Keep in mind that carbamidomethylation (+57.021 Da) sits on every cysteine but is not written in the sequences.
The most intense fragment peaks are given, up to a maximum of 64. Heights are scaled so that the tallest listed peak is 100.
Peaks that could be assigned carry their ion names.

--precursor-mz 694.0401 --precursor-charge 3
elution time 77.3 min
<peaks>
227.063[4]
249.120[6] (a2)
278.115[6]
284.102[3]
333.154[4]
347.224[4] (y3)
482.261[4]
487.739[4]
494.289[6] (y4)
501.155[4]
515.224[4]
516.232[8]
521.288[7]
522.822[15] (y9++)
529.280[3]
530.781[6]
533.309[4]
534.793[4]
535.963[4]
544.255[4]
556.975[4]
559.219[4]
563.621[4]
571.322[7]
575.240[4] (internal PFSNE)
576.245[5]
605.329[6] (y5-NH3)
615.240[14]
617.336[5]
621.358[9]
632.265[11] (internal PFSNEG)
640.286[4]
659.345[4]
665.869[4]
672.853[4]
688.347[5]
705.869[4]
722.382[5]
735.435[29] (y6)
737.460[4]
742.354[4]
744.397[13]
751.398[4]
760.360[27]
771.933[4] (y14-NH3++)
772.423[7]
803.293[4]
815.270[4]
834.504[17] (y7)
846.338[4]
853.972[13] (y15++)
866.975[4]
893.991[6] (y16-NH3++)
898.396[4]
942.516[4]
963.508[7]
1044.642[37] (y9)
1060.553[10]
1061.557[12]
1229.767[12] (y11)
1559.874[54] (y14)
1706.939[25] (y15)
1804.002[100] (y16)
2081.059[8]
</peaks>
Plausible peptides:
1. FEPFSNEGKPLVIQFTVK (99%)
PTMs: none | Formula: C99H150N22O27 | Intensity explained: 56% | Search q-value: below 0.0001 | Precursor neutral mass: 2079.098 Da

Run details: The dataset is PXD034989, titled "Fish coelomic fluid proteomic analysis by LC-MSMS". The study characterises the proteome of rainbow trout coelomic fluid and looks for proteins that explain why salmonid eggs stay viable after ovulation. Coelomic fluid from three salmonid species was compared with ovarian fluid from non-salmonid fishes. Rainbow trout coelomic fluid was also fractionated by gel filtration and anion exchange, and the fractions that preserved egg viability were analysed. The digest was prepared with trypsin. Acquisition instrument: timsTOF Pro.